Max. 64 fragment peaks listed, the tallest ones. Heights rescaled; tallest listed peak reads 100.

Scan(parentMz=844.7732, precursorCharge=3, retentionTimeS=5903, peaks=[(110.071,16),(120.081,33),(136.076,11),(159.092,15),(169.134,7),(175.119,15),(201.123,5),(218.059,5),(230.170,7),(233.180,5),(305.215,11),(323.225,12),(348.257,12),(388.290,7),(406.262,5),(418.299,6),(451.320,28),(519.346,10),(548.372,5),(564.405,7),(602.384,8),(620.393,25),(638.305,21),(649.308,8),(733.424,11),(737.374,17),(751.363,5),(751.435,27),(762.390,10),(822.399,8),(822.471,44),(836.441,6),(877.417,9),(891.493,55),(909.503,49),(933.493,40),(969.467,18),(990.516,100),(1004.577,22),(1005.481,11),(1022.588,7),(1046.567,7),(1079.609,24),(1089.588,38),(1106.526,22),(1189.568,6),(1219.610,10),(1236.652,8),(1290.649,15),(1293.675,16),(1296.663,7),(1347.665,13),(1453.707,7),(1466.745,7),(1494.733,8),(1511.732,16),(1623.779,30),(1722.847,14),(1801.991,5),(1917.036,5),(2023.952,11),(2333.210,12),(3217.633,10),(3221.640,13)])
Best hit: [+304.2071]-TLTMASLGC[+57.0215]GFVGPVVGGWYR
Estimated probability: 0.99
Elemental formula: C109[13C]7H179N27[15N]2O30S2; Theoretical neutral mass: 2531.2990 Da; Mass error: -0.5 ppm; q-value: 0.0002; Source protein: Mitochondrial inner membrane protein Mpv17 (Mpv17, Q5BK62); Organism: Rattus norvegicus; Observed mass: 2531.298 Da; Order not fixed by the main ion series: G17-Y20
Peak assignments:
m/z 175.119: y1
m/z 638.305: y5
m/z 737.374: y6
m/z 836.441: y7
m/z 933.493: y8
m/z 990.516: y9
m/z 1089.588: y10
m/z 1236.652: y11
m/z 1293.675: y12
m/z 1453.707: y13
m/z 406.262: b1
m/z 519.346: b2
m/z 620.393: b3
m/z 751.435: b4
m/z 822.471: b5
m/z 909.503: b6
m/z 1022.588: b7
m/z 1079.609: b8
m/z 1296.663: b10
m/z 602.384: b3-H2O
m/z 733.424: b4-H2O
m/z 891.493: b6-H2O
m/z 1004.577: b7-H2O
m/z 201.123: int(SL)
m/z 218.059: int(GC[+57.0215])
m/z 120.081: immonium F
m/z 136.076: immonium Y
m/z 159.092: immonium W
m/z 305.215: whole tag

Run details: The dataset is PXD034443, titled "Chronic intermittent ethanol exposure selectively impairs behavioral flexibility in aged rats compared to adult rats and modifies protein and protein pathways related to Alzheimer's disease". The sample was obtained from Rattus norvegicus. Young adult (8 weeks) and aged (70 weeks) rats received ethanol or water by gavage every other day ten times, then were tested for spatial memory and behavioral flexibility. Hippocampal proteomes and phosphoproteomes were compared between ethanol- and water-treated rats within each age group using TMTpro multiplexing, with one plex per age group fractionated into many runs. Recorded for this sample: material: hippocampus; time: aged (70 weeks old at start); tmt mix: ethanol gavage and water gavage rats; fraction: 24. Proteins were subjected to digestion with trypsin. Which instrument? Q Exactive HF.